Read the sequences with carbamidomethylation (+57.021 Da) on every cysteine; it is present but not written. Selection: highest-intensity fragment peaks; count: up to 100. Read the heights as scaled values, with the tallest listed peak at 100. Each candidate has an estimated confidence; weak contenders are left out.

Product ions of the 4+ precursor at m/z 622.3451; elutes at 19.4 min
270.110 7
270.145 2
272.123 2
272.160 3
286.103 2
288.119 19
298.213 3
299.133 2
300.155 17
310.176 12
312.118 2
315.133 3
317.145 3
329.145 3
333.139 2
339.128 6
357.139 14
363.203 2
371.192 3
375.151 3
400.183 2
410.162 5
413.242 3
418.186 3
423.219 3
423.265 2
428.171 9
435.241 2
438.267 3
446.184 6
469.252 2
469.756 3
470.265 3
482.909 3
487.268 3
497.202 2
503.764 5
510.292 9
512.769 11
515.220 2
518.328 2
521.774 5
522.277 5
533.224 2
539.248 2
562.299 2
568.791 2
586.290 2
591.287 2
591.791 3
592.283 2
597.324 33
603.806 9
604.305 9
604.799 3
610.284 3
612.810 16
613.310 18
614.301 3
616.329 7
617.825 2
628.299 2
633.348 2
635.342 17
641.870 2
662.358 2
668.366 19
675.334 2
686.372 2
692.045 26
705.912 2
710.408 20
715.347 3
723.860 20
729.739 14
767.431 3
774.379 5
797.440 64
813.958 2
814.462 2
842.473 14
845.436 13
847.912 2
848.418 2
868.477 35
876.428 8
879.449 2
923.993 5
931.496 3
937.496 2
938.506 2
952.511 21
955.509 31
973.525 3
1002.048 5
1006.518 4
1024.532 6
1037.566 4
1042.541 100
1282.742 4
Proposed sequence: GEIIAVGYGSEKPLVKPDDTAAKK
Confidence: firm, 99%
Modified residues: none
Theoretical neutral mass: 2485.3428 Da
Matched intensity: 29%
Bond coverage: 14 of 23
From protein: OmpA family protein (MXAN_5164, Q1D206)
Location: 136-159
Protein's organism: Myxococcus xanthus
Order not shown by the fragments: G1-E2, S10-E11, P13-V15, P17-D18, T20-K24
Fragment annotation:
272.160  a3
298.213  int IIA
300.155  b3
413.242  b4
423.219  y8²⁺
487.268  y9²⁺
518.328  y5
616.329  y17³⁺
633.348  y6
635.342  y18³⁺
641.870  y12²⁺
668.366  y19³⁺
692.045  y20³⁺
705.912  y13²⁺
729.739  y21³⁺
767.431  y22³⁺
813.958  y15²⁺
814.462  y15²⁺ 13C
842.473  y16²⁺
845.436  y8
923.993  y17²⁺
952.511  y18²⁺
955.509  y9-H2O
973.525  y9
1002.048  y19²⁺
1037.566  y20²⁺
1282.742  y12
Probable co-eluting peptide: AESSASISSLYK/2 at m/z 621.81, with b3 288.119, y2 310.176, b4 375.151, y4 510.292, b6 533.224, y5 597.324, y6 710.408, y7 797.440, y8 868.477, y10 1042.541

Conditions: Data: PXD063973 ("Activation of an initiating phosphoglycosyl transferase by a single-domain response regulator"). Source organism: Myxococcus xanthus DK 1622. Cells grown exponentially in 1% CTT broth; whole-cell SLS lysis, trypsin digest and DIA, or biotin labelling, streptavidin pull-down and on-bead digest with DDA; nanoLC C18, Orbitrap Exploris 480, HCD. Sample conditions: strain: DK1622 background; material: cells. The digesting enzyme was trypsin. The instrument was Orbitrap Exploris 480, and the fragmentation method was HCD.